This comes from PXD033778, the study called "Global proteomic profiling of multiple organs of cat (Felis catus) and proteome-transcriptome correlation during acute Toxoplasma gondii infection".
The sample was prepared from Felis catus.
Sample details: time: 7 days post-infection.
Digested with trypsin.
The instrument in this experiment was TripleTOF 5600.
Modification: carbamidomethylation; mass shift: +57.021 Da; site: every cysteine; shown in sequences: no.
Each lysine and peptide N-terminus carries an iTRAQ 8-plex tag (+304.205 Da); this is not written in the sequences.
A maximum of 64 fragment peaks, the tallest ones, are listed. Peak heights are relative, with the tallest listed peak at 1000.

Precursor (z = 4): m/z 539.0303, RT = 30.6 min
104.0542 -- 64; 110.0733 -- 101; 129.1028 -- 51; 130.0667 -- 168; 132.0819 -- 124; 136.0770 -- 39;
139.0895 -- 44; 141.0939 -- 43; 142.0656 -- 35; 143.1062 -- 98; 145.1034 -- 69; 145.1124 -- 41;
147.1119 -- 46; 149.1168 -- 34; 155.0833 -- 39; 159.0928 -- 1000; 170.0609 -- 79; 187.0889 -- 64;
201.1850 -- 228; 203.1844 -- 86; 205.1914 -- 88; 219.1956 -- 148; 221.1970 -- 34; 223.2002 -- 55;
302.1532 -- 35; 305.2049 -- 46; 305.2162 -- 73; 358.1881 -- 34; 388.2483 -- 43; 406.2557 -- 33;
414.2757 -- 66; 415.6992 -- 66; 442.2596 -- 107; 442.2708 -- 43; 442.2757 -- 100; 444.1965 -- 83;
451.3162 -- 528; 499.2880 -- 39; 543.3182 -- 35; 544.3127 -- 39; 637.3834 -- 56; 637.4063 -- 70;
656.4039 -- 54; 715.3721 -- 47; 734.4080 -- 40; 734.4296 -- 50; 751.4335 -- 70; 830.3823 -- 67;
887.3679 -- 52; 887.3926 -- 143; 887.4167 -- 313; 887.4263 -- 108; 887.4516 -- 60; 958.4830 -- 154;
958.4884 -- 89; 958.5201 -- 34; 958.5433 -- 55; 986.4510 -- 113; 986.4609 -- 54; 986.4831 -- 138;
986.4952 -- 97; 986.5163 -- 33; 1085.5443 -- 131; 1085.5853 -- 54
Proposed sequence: HGTDDGVVWMNWK, very strong, 99%
Monoisotopic mass: 2152.0985 Da
Precursor error: -3.0 ppm
Matched intensity: 47%
Bonds covered: 10 of 12
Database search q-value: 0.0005
Species: Felis catus
Neutral mass: 2152.092 Da
Labelled peaks: Imm-M = 104.0542, Imm-H = 110.0733, Imm-W = 159.0928, b4²⁺ = 358.1881, a1 = 414.2757, b5²⁺ = 415.6992, b1 = 442.2708, y1 = 451.3162, b2 = 499.2880, y2 = 637.4063, b4 = 715.3721, y3-NH3 = 734.4080, y3 = 751.4335, b5 = 830.3823, b6 = 887.4167, a7 = 958.4884, b7 = 986.4831, b8 = 1085.5443